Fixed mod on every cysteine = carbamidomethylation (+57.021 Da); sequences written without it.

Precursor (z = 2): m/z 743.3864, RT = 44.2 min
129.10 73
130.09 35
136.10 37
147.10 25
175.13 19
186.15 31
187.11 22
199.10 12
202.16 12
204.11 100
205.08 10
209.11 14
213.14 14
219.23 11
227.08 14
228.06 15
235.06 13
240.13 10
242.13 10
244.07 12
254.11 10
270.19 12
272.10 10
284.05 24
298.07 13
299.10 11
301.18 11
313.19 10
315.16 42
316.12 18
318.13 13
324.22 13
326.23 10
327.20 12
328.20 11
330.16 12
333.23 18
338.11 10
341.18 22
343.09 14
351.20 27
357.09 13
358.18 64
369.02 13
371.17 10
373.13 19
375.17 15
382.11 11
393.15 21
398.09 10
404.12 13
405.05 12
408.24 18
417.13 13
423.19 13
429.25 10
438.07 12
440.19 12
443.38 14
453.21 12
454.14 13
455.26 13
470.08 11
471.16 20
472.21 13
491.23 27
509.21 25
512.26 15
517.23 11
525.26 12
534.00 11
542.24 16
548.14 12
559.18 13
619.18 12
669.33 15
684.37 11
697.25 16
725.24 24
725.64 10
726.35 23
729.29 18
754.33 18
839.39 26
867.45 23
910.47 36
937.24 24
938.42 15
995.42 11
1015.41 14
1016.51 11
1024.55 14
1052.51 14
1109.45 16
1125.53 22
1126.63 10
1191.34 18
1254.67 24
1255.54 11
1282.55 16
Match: NSRIPEGLAGGTEGK
Estimated probability: 99%
Bond coverage: 12 of 14
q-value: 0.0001
Protein: Ferrienterobactin receptor (fepA, P05825)
Protein positions: 336-350
Precursor neutral mass: 1484.758 Da
Residues whose order the peaks leave open: N1-S2, P5-E6
Labelled peaks: 204.11 y2 | 129.10 y1-H2O | 358.18 b3 | 315.16 y3-H2O | 910.47 a9 | 186.15 y2-H2O | 491.23 y5 | 147.10 y1 | 867.45 b8 | 341.18 b3-NH3 | 471.16 b4 | 754.33 b7 | 333.23 y3 | 1282.55 b13 | 697.25 b6 | 669.33 a6 | 1015.41 y11 | 1052.51 b11 | 454.14 b4-NH3 | 202.16 b2 | 619.18 y7 | 330.16 a3 | 548.14 y6 | 453.21 b4-H2O | 1016.51 y11 isotope | 995.42 b10

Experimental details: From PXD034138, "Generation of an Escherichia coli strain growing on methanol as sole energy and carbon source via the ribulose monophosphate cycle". Biological source: Escherichia coli. The sample: material: cells. Proteins were proteolysed with trypsin. Data acquired on Orbitrap Fusion Lumos. Fragment masses are of low resolution, good to about 0.5 m/z.